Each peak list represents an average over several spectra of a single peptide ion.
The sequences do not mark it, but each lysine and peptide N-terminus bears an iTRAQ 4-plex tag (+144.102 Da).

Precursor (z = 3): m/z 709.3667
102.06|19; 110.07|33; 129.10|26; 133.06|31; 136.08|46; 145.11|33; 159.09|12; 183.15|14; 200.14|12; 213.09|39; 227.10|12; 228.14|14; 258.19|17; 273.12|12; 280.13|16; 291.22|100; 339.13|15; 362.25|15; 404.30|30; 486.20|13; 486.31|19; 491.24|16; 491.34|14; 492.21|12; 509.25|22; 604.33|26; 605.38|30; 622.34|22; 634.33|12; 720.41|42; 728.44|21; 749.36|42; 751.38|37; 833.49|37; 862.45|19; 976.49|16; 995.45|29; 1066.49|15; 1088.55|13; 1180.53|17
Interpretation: YNSIEEDANILDNSLK
Match probability: 0.99
Alternative assignments: -
PTMs: only the fixed ones
Molecular formula: C86[13C]6H148N22[15N]2O33
Calculated monoisotopic mass: 2125.0783 Da
Matched intensity: 58%
Bonds covered: 12 of 15
Annotated peaks: [(291.22, "y1+"), (404.30, "y2+"), (491.34, "y3+"), (605.38, "y4+"), (720.41, "y5+"), (833.49, "y6+"), (509.25, "b3+"), (622.34, "b4+"), (751.38, "b5+"), (995.45, "b7+"), (1066.49, "b8+"), (1180.53, "b9+"), (491.24, "b3-H2O+"), (604.33, "b4-H2O+"), (200.14, "int NI-CO"), (228.14, "int NI"), (102.06, "imm. E"), (136.08, "imm. Y"), (145.11, "tag ion")]

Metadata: Organism: Plasmodium falciparum. These are HCD spectra.